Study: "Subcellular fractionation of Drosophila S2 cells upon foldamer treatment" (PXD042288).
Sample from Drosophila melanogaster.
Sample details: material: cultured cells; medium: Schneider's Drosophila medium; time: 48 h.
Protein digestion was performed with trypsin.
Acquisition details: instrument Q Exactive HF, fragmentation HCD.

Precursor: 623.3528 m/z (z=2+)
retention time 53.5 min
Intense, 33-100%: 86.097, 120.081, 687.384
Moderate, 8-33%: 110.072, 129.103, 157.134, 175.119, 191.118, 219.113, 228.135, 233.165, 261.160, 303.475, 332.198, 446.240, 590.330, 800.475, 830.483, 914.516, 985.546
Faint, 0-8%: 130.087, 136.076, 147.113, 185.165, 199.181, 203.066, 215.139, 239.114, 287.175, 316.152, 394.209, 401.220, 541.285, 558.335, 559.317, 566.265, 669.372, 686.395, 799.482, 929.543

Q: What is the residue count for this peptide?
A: A total of 11 residues.

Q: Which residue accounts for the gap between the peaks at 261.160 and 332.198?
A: Difference 71.038, in line with alanine (A) (residue mass 71.037).

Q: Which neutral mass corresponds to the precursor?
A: It is 1244.691 Da, since (m/z − 1.00728) × 2 gives that value.

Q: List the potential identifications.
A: FIADLQALAQR
Reliability: almost certain
Competing matches: none

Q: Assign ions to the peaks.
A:
* 175.119 = y1 +R
* 558.335 = y5
* 686.395 = y6 +Q
* 799.482 = y7 +L
* 914.516 = y8 +D
* 985.546 = y9 +A
* 261.160 = b2 +FI
* 332.198 = b3 +A
* 669.372 = y6-NH3
* 233.165 = a2
* 86.097 = imm. L/I
* 120.081 = imm. F

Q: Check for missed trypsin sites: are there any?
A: Missed cleavages: none.

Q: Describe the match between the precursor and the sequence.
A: The m/z should be 623.3511 in theory, so the error is +2.7 ppm.

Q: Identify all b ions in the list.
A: b2 and b3.